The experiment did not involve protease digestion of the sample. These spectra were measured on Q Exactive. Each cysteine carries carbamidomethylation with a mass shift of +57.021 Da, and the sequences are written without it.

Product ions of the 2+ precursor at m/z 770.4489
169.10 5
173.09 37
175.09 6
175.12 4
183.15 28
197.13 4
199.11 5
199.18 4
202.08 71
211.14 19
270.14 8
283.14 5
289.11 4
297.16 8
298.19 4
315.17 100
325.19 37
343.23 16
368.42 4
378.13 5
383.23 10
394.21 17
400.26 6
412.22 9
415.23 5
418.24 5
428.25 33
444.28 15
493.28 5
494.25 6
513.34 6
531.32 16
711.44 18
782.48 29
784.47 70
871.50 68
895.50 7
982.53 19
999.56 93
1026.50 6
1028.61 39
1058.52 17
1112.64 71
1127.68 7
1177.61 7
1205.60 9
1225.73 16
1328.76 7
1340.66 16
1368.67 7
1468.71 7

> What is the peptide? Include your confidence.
{"SNLLLQSPGVLTAAR": "99%"}

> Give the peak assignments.
  315.17 b_3
  999.56 y_10
  1112.64 y_11
  202.08 b_2
  784.47 y_8
  871.50 y_9
  173.09 internal TA
  428.25 b_4
  982.53 y_10-NH3
  1225.73 y_12
  531.32 y_5
  297.16 b_3-H2O
  400.26 a_4
  418.24 y_4
  175.12 y_1